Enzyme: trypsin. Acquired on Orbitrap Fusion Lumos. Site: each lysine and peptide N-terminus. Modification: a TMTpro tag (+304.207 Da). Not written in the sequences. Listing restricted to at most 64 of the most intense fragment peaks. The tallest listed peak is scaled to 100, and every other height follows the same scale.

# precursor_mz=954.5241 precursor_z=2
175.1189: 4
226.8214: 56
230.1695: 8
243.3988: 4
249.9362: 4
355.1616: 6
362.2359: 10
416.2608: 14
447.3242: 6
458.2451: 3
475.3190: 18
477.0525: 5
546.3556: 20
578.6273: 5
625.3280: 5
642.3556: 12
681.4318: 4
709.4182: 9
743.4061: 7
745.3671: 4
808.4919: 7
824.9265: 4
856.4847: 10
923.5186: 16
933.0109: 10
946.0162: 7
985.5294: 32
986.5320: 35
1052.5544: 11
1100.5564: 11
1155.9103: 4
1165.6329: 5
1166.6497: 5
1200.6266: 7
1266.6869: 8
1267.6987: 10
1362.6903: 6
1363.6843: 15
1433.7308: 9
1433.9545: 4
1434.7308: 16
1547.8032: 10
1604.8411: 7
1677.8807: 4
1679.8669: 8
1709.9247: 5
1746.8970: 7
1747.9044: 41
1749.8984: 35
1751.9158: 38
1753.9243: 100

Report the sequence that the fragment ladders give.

Precursor record: m/z 954.5241 | charge 2+ | neutral mass 1907.034 Da.

Stepping through the y ions from the C-terminus, beginning from water plus a proton (19.018):
y1 175.1189: +156.1011 = R
y3 416.2608: +241.1419 = a gap consistent with L/I + Q
y5 642.3556: +226.0948 = a gap consistent with E + P
y6 743.4061: +101.0505 = T
y7 856.4847: +113.0786 = L/I
y8 985.5294: +129.0447 = E
y9 1100.5564: +115.0270 = D
y11 1362.6903: +262.1339 = a gap consistent with V + Y
y12 1433.7308: +71.0405 = A
Mass difference, last y ion to MH+: 474.31 = a gap consistent with A + V, or G + L/I, after taking off the terminal +304.21

Series: b; read from: N-terminus; start: a proton (1.007):
b1 362.2359: +361.2286 = G with the terminal +304.21
b2 475.3190: +113.0831 = L/I
b3 546.3556: +71.0366 = A
b4 709.4182: +163.0626 = Y
b5 808.4919: +99.0737 = V
b6 923.5186: +115.0267 = D
b7 1052.5544: +129.0358 = E
b8 1165.6329: +113.0785 = L/I
b9 1266.6869: +101.0540 = T

These singly charged ions give only part of the sequence: GLAYVDELT(226.0948 Da)(241.1419 Da)R. Read L as L or I.

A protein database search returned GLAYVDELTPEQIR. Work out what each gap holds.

PE accounts for the 226.0948 gap (calc. 226.095).
QI accounts for the 241.1419 gap (calc. 241.143).
Peptide mass: 1907.032 Da (calculated).

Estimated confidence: very high
Assignments:
ion	m/z
y1	175.12
int(PEQ)	355.16
b1	362.24
y3	416.26
a2	447.32
b2	475.32
b3	546.36
y5-NH3	625.33
y5	642.36
b4	709.42
y6	743.41
b5	808.49
y7	856.48
b6	923.52
prec-NH3 2+	946.02
y8	985.53
y8 M+1	986.53
b7	1052.55
y9	1100.56
b8	1165.63
b9	1266.69
b9 M+1	1267.70
y11	1362.69
y12	1433.73